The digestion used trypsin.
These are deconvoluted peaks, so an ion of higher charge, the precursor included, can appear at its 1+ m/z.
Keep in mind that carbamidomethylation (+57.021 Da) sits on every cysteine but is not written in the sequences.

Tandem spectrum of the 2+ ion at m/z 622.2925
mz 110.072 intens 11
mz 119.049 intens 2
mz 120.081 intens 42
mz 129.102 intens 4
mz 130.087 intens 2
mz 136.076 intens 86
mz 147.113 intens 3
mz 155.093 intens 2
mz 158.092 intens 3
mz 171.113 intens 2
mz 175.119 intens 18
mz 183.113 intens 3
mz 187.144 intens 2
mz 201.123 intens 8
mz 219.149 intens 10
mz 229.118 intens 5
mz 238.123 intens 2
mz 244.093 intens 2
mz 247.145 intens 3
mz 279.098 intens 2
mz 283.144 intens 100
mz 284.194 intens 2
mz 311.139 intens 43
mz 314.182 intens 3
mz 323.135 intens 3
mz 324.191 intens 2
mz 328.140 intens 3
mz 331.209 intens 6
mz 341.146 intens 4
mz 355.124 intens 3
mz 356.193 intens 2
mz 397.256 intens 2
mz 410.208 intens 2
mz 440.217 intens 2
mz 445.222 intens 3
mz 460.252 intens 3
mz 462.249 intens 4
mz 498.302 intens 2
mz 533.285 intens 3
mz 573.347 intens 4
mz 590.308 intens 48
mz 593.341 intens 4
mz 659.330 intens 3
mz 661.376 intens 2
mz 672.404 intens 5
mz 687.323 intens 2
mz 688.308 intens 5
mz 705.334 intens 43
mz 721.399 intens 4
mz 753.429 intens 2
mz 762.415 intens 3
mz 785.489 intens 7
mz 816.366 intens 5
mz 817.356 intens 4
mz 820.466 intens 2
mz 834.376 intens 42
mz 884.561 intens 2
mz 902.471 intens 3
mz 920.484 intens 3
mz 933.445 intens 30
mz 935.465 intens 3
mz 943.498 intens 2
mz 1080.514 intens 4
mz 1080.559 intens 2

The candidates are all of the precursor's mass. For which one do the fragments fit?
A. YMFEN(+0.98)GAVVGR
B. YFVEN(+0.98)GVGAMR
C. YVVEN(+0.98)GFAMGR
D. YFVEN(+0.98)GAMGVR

Candidate D.

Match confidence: very high
Identified fragments: 175.12 y1, 331.21 y3, 462.25 y4, 533.29 y5, 590.31 y6, 705.33 y7, 834.38 y8, 933.45 y9, 1080.51 y10, 311.14 b2, 410.21 b3, 158.09 y1-NH3, 314.18 y3-NH3, 445.22 y4-NH3, 688.31 y7-NH3, 816.37 y8-H2O, 817.36 y8-NH3, 283.14 a2, 201.12 VE-CO internal, 219.15 FV-CO internal, 229.12 VE internal, 244.09 N(+0.98)GA internal, 247.15 FV internal, 120.08 imm. F, 136.08 imm. Y